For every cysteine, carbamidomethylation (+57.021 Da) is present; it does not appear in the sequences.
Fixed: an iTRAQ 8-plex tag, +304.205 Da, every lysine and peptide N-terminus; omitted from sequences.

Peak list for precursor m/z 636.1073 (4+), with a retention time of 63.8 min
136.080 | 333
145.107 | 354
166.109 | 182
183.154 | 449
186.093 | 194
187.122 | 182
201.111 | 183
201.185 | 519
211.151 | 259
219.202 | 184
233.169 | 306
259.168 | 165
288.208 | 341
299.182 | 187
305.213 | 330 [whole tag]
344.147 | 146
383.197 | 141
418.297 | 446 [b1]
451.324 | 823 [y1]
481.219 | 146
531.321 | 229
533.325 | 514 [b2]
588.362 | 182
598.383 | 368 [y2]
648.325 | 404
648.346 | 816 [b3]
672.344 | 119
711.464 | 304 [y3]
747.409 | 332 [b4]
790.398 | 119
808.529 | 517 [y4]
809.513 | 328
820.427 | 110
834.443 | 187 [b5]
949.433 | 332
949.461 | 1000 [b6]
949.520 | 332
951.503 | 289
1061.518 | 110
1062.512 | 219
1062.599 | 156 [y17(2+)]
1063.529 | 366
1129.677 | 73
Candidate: LDDVSDLLGGALFLPLFK
Match confidence: 99%
Modified residues: only the fixed ones; Chemical formula: C106[13C]14H193N25[15N]2O32; Monoisotopic mass: 2540.4715 Da; Precursor error: -28.1 ppm; Order taken from the database: L7-L14

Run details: In terms of species, the sample is from Arachis hypogaea. Experimental condition: run type: fraction series; material: shell; extract: high-pH reversed-phase peptide fraction; itraq channels: mixed treatment conditions. Enzyme used for proteolysis: trypsin. The measurements were made on TripleTOF 5600.